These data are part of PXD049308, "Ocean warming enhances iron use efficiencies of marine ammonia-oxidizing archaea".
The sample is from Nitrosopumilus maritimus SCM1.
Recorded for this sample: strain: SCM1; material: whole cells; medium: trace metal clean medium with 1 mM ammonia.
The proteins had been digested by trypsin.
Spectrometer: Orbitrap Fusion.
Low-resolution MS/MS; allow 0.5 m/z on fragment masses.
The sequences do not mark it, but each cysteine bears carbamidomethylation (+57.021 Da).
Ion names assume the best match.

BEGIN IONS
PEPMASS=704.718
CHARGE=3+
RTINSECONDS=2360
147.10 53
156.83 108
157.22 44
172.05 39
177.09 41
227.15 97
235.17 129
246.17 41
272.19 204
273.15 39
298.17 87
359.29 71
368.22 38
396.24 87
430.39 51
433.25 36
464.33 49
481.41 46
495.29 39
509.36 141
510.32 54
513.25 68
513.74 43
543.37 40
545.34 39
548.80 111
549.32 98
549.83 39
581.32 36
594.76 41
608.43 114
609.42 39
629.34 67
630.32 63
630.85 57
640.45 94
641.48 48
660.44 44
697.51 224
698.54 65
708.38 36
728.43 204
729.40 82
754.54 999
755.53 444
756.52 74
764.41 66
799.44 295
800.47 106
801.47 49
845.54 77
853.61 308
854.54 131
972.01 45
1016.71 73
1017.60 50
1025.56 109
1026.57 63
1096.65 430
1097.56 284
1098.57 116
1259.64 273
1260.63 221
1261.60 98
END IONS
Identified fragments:
y1	147.10
y2	246.17
y3	359.29
y4	430.39
y5	543.37
y5^2+	272.19
y6	640.45
y7	697.51
y8	754.54
y9	853.61
y10	1016.71
b6	629.34
b7	728.43
b8	799.44
b10	1025.56
b10^2+	513.25
b11	1096.65
b11^2+	548.80
b12	1259.64
b14^2+	708.38
a2	177.09
a5	464.33
y6 iso1	641.48
y7 iso1	698.54
b7 iso1	729.40
y8 iso1	755.53
b8 iso1	800.47
y9 iso1	854.54
y10 iso1	1017.60
b10 iso1	1026.57
b11 iso1	1097.56
b12 iso1	1260.63
Suggested sequence: GFMVGHVAPEAYVGGPIALVK
Certainty: near certain, 99%
Other contenders: -
Modified residues: none; Elemental formula: C99H154N24O25S; Share of listed intensity explained: 72%; From protein: Dihydroxy-acid dehydratase (ilvD, A9A271); Organism: Nitrosopumilus maritimus; Neutral mass: 2111.132 Da; Order not shown by the fragments: G1-H6, P9-E10